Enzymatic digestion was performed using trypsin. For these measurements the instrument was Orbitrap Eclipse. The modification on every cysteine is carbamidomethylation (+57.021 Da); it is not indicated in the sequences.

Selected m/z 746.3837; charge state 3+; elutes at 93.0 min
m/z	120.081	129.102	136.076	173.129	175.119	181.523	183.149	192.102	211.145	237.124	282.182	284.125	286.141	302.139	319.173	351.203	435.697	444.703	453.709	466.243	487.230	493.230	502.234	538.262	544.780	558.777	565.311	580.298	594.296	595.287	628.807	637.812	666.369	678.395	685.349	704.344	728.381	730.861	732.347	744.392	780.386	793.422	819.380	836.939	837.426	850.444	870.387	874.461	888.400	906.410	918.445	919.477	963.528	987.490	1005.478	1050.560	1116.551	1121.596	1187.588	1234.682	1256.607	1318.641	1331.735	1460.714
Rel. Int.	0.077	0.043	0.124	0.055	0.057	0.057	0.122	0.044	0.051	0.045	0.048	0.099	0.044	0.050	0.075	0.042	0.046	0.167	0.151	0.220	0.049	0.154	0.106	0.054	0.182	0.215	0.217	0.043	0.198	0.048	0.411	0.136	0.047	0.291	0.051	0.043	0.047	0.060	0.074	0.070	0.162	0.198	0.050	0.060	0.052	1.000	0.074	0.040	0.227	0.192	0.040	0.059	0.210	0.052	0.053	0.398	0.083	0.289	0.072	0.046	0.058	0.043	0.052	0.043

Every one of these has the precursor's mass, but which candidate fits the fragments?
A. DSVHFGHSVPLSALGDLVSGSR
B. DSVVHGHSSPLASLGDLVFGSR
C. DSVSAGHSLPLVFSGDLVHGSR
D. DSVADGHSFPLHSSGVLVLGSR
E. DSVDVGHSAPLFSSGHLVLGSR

Selected: B, DSVVHGHSSPLASLGDLVFGSR.

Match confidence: 99%
Peak identities: 850.444 = y8 | 628.807 = b13-H2O²⁺ | 1050.560 = y10 | 678.395 = y6 | 1121.596 = y11 | 888.400 = b9-H2O | 466.243 = y4 | 565.311 = y5 | 558.777 = b11²⁺ | 963.528 = y9 | 793.422 = y7 | 594.296 = b12²⁺ | 906.410 = b9 | 444.703 = b9-H2O²⁺ | 780.386 = b16²⁺ | 493.230 = b10-H2O²⁺ | 453.709 = b9²⁺ | 637.812 = b13²⁺ | 183.149 = int. PL-CO | 502.234 = b10²⁺ | 284.125 = b3-H2O | 1116.551 = b11 | 120.081 = imm(F) | 319.173 = y3 | 732.347 = b7 | 1187.588 = b12 | 744.392 = y15-H2O²⁺ | 1256.607 = b13-H2O | 175.119 = y1 | 538.262 = b5 | 1331.735 = y13 | 685.349 = b14-H2O²⁺ | 211.145 = int. PL | 819.380 = b8 | 302.139 = b3 | 595.287 = b6 | 282.182 = int. PLA | 666.369 = y13²⁺ | 1234.682 = y12 | 286.141 = int. LGD